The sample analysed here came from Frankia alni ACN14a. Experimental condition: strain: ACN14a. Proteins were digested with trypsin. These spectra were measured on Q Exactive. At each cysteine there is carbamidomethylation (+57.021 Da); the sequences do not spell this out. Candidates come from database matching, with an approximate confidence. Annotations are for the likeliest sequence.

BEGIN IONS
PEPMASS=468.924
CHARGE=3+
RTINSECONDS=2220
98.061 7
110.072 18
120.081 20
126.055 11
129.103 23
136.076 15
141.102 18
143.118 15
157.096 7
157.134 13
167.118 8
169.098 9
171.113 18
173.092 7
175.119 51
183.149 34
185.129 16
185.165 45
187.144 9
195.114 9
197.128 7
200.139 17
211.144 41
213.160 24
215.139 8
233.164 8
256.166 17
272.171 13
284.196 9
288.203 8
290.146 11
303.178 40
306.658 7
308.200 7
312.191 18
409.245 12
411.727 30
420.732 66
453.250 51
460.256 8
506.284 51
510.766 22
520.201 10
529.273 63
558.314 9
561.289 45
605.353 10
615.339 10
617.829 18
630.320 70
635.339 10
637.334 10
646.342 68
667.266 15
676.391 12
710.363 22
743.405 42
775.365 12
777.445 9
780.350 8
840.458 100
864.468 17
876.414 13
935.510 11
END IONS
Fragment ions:
immonium F: 120.081
a2: 143.118
b2: 171.113
y1: 175.119
b3: 284.196
y8²⁺: 453.250
y9²⁺: 510.766
y4-NH3: 558.314
y10²⁺: 561.289
y11²⁺: 617.829
y12-H2O²⁺: 637.334
y12²⁺: 646.342
y5: 676.391
Shortlist:
1. LGLTDSAATPFRR (0.99)
Modifications: none; Elemental formula: C61H101N19O19; Matched intensity: 25%; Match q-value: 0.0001; Source protein: ABC transporter, ATP-binding subunit (FRAAL4568, Q0RH24); Protein's organism: Frankia alni; Observed mass: 1403.750 Da; Stretches of unproven order: S6-A8, T9-R12
Another precursor seems to contribute: VLAALASTAVPHPR [z=3] - b2 213.160, y2 272.171, y4 506.284, y5 605.353, y8 864.468, y9 935.510